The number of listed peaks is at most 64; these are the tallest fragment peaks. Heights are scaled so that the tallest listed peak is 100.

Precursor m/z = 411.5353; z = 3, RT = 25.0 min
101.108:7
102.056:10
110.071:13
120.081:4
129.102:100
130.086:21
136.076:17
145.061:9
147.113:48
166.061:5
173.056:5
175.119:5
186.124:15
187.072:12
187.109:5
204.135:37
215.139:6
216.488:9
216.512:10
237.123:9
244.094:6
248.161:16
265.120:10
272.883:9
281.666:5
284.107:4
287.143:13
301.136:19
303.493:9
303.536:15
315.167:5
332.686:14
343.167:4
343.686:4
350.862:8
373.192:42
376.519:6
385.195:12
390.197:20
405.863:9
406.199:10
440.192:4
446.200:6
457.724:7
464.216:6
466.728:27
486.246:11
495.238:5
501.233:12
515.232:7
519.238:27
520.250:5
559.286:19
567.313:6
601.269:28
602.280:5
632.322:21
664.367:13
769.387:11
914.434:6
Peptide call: DGKYHLEGEGK, 0.99
Modifications: none; Elemental formula: C53H81N15O19; Calculated mass: 1231.5833 Da; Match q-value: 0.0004; Observed mass: 1231.584 Da
Labelled peaks: 101.108: imm. K; 102.056: imm. E; 110.071: imm. H; 129.102: y1-H2O+; 130.086: y1-NH3+; 136.076: imm. Y; 145.061: a2+; 147.113: y1+; 173.056: b2+; 186.124: y2-H2O+; 187.072: int. EG; 187.109: y2-NH3+; 204.135: y2+; 244.094: int. GEG; 301.136: b5++; 315.167: y3-H2O+; 373.192: y10+++; 385.195: y7++; 390.197: y4+; 405.863: parent-NH3+++; 406.199: parent-NH3+++ 13C; 446.200: b4-H2O+; 457.724: y8-H2O++; 464.216: b4+; 466.728: y8++; 486.246: int. GKYH; 501.233: y5-H2O+; 515.232: b9++; 519.238: y5+; 559.286: y10++; 601.269: b5+; 632.322: y6+; 769.387: y7+; 914.434: y8-H2O+

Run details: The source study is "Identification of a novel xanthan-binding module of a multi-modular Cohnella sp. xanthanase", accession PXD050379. The biological source of the sample is Cohnella sp. Conditions of this sample: strain: 56 VKM B-36720; genome: JAZDQE000000000; material: culture supernatant (secretome); extract: in-gel tryptic digest. The protease used was trypsin. Fragmentation: HCD; instrument: Q Exactive HF.